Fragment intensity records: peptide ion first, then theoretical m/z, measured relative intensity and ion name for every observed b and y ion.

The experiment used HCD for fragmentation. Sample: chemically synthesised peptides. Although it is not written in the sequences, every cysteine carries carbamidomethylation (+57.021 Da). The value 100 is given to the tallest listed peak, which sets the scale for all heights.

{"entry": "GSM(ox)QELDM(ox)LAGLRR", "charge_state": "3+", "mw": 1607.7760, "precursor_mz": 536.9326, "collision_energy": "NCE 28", "peaks": {"145.061": [7, "b2"], "175.119": [4, "y1"], "251.166": [1, "y4^2"], "286.685": [2, "y5^2"], "292.096": [7, "b3"], "343.227": [1, "y6^2"], "416.745": [19, "y7^2"], "420.155": [4, "b4"], "474.258": [22, "y8^2"], "530.800": [62, "y9^2"], "549.197": [4, "b5"], "595.322": [70, "y10^2"], "659.351": [100, "y11^2"], "732.869": [25, "y12^2"]}}

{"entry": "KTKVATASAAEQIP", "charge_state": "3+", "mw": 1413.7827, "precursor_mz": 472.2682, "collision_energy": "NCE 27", "peaks": {"116.071": [100, "y1"], "229.155": [4, "y2"], "230.150": [1, "b2"], "358.245": [1, "b3"], "429.756": [8, "b9^2"], "457.313": [2, "b4"], "465.274": [16, "b10^2"], "528.350": [3, "b5"], "529.796": [29, "b11^2"], "593.825": [63, "b12^2"], "629.398": [2, "b6"], "650.367": [11, "b13^2"], "700.435": [3, "b7"], "787.467": [2, "b8"], "858.504": [5, "b9"], "929.541": [8, "b10"], "1058.584": [8, "b11"], "1186.643": [9, "b12"]}}

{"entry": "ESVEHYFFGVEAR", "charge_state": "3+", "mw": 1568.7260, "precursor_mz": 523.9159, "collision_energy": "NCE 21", "peaks": {"175.119": [3, "y1"], "217.082": [3, "b2"], "237.637": [8, "y4^2"], "246.156": [11, "y2"], "266.148": [12, "y5^2"], "339.682": [24, "y6^2"], "375.199": [50, "y3"], "413.216": [2, "y7^2"], "446.695": [2, "b7^2"], "474.267": [19, "y4"], "520.230": [2, "b8^2"], "531.289": [100, "y5"], "548.740": [2, "b9^2"], "563.277": [4, "y9^2"], "627.799": [8, "y10^2"], "677.333": [13, "y11^2"], "678.357": [35, "y6"], "720.849": [5, "y12^2"], "745.315": [2, "b6"], "825.425": [2, "y7"], "892.384": [7, "b7"], "1096.473": [2, "b9"]}}

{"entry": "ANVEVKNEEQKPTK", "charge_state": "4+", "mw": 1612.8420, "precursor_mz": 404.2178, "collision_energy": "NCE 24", "peaks": {"147.113": [6, "y1"], "186.087": [29, "b2"], "201.127": [12, "y5^3"], "248.160": [2, "y2"], "285.156": [3, "b3"], "301.187": [6, "y5^2"], "345.213": [22, "y3"], "365.708": [2, "y6^2"], "367.868": [4, "y9^3"], "400.891": [43, "y10^3"], "414.198": [1, "b4"], "430.230": [2, "y7^2"], "443.905": [13, "y11^3"], "473.308": [5, "y4"], "476.928": [100, "y12^3"], "487.251": [18, "y8^2"], "514.942": [41, "y13^3"], "551.299": [24, "y9^2"], "600.833": [48, "y10^2"], "665.354": [71, "y11^2"], "714.888": [6, "y12^2"], "730.409": [3, "y6"], "859.452": [2, "y7"], "973.495": [5, "y8"]}}

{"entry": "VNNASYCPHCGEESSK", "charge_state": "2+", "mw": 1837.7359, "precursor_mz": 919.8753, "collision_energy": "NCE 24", "peaks": {"147.113": [2, "y1"], "214.119": [14, "b2"], "234.145": [7, "y2"], "321.177": [14, "y3"], "328.162": [19, "b3"], "399.199": [25, "b4"], "450.219": [10, "y4"], "486.231": [9, "b5"], "636.284": [17, "y6"], "649.294": [11, "b6"], "720.780": [14, "y12^2"], "756.298": [21, "y13^2"], "796.314": [27, "y7"], "809.325": [12, "b7"], "813.320": [55, "y14^2"], "870.341": [35, "y15^2"], "933.373": [13, "y8"], "1030.426": [100, "y9"], "1043.436": [13, "b9"], "1190.457": [51, "y10"], "1203.467": [10, "b10"], "1353.520": [35, "y11"], "1389.531": [8, "b12"], "1440.552": [46, "y12"], "1511.589": [11, "y13"], "1518.574": [8, "b13"], "1605.606": [5, "b14"], "1625.632": [3, "y14"]}}

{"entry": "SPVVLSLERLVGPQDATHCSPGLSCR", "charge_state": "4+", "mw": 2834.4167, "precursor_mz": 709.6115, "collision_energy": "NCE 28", "peaks": {"175.119": [3, "y1"], "185.092": [24, "b2"], "284.160": [49, "b3"], "345.174": [3, "y6^2"], "383.229": [24, "b4"], "422.182": [3, "y3"], "491.290": [8, "b9^2"], "496.313": [9, "b5"], "529.233": [3, "y14^3"], "537.234": [13, "y9^2"], "547.832": [3, "b10^2"], "583.345": [3, "b6"], "587.758": [3, "y10^2"], "592.287": [4, "y5"], "597.366": [1, "b11^2"], "623.277": [10, "y11^2"], "670.991": [4, "y18^3"], "680.790": [3, "y12^2"], "689.340": [19, "y6"], "714.006": [6, "y19^3"], "751.700": [11, "y20^3"], "776.372": [20, "y7"], "780.711": [61, "y21^3"], "793.346": [5, "y14^2"], "818.406": [100, "y22^3"], "821.857": [22, "y15^2"], "851.428": [96, "y23^3"], "871.391": [4, "y16^2"], "884.451": [44, "y24^3"], "927.933": [3, "y17^2"], "936.403": [15, "y8"], "1070.505": [1, "y19^2"], "1073.462": [5, "y9"], "1094.657": [3, "b10"], "1170.563": [1, "y21^2"], "1174.509": [1, "y10"], "1193.725": [3, "b11"]}}

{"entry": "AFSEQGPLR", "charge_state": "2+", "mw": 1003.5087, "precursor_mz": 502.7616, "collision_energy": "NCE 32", "peaks": {"175.119": [13, "y1"], "219.113": [23, "b2"], "285.672": [1, "y5^2"], "288.203": [2, "y2"], "306.145": [6, "b3"], "385.256": [9, "y3"], "393.709": [1, "y7^2"], "442.277": [44, "y4"], "467.243": [2, "y8^2"], "570.336": [31, "y5"], "699.378": [20, "y6"], "786.410": [100, "y7"], "933.479": [2, "y8"]}}

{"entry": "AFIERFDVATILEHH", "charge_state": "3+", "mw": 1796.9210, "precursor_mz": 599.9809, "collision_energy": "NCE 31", "peaks": {"156.077": [100, "y1"], "219.113": [39, "b2"], "268.135": [5, "y4^2"], "293.136": [27, "y2"], "324.677": [10, "y5^2"], "375.201": [11, "y6^2"], "410.719": [5, "y7^2"], "422.178": [22, "y3"], "440.222": [17, "b7^2"], "489.756": [7, "b8^2"], "535.262": [73, "y4"], "575.798": [6, "b10^2"], "648.346": [38, "y5"], "669.352": [7, "y11^2"], "733.873": [23, "y12^2"], "749.394": [42, "y6"], "790.415": [68, "y13^2"], "820.431": [19, "y7"], "879.436": [56, "b7"], "978.504": [40, "b8"], "1049.542": [25, "b9"], "1150.589": [18, "b10"]}}

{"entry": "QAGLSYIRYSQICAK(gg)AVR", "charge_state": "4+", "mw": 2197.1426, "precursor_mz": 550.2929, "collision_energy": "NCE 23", "peaks": {"175.119": [7, "y1"], "200.103": [5, "b2"], "274.187": [5, "y2"], "294.185": [3, "y4^2"], "329.703": [4, "y5^2"], "345.224": [11, "y3"], "409.719": [12, "y6^2"], "489.261": [6, "y11^3"], "526.956": [11, "y12^3"], "581.310": [20, "y13^3"], "587.362": [10, "y4"], "610.321": [100, "y14^3"], "634.325": [7, "b11^2"], "648.016": [7, "y15^3"], "655.338": [5, "y10^2"], "658.399": [25, "y5"], "667.023": [33, "y16^3"], "690.702": [5, "y17^3"], "690.867": [4, "b12^2"], "789.930": [5, "y12^2"], "818.430": [27, "y6"], "914.978": [6, "y14^2"], "931.514": [4, "y7"]}}

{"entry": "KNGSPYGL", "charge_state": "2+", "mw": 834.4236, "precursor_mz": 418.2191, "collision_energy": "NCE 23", "peaks": {"132.102": [59, "y1"], "189.123": [93, "y2"], "242.629": [4, "b5^2"], "243.145": [1, "b2"], "300.167": [2, "b3"], "324.161": [4, "b6^2"], "352.187": [3, "y3"], "352.672": [7, "b7^2"], "387.199": [10, "b4"], "449.239": [13, "y4"], "484.251": [23, "b5"], "536.271": [2, "y5"], "647.315": [92, "b6"], "704.336": [100, "b7"]}}

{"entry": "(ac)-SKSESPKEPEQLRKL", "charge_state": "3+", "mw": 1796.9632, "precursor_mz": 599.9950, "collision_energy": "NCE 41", "peaks": {"258.145": [6, "b2"], "260.197": [7, "y2"], "345.177": [9, "b3"], "416.298": [10, "y3"], "442.272": [7, "y7^2"], "474.219": [3, "b4"], "529.382": [13, "y4"], "561.251": [5, "b5"], "570.840": [1, "y9^2"], "571.272": [3, "b10^2"], "619.367": [4, "y10^2"], "657.441": [29, "y5"], "658.304": [9, "b6"], "662.883": [2, "y11^2"], "770.920": [2, "y13^2"], "786.483": [20, "y6"], "883.536": [100, "y7"], "1012.579": [18, "y8"], "1140.674": [5, "y9"], "1237.726": [5, "y10"], "1324.758": [1, "y11"]}}

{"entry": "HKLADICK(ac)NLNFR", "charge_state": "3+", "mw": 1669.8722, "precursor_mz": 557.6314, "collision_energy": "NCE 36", "peaks": {"175.119": [20, "y1"], "266.161": [18, "b2"], "283.158": [8, "b5^2"], "322.187": [17, "y2"], "339.700": [5, "b6^2"], "379.245": [9, "b3"], "417.235": [1, "y6^2"], "436.230": [39, "y3"], "450.282": [7, "b4"], "497.250": [5, "y7^2"], "504.768": [2, "b8^2"], "549.314": [47, "y4"], "561.790": [3, "b9^2"], "565.309": [36, "b5"], "663.357": [100, "y5"], "678.393": [25, "b6"], "833.463": [65, "y6"], "838.424": [8, "b7"], "993.493": [31, "y7"], "1008.530": [2, "b8"], "1106.578": [2, "y8"], "1122.572": [3, "b9"]}}

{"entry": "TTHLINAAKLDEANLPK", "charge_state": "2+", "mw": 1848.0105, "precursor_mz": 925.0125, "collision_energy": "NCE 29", "peaks": {"147.113": [6, "y1"], "244.166": [100, "y2"], "340.162": [68, "b3"], "357.250": [15, "y3"], "453.246": [76, "b4"], "471.293": [6, "y4"], "542.330": [12, "y5"], "566.330": [41, "b5"], "671.372": [15, "y6"], "680.373": [15, "b6"], "689.870": [6, "b13^2"], "698.893": [3, "y13^2"], "746.891": [24, "b14^2"], "751.410": [24, "b7"], "755.435": [12, "y14^2"], "786.399": [15, "y7"], "803.433": [18, "b15^2"], "822.447": [24, "b8"], "823.965": [53, "y15^2"], "851.960": [3, "b16^2"], "874.489": [6, "y16^2"], "899.483": [18, "y8"], "950.542": [6, "b9"], "1027.578": [18, "y9"], "1063.626": [6, "b10"], "1098.615": [24, "y10"], "1169.652": [18, "y11"], "1178.653": [9, "b11"], "1283.695": [50, "y12"], "1307.695": [6, "b12"], "1378.733": [6, "b13"], "1396.779": [38, "y13"], "1492.775": [9, "b14"], "1509.864": [15, "y14"], "1605.859": [24, "b15"]}}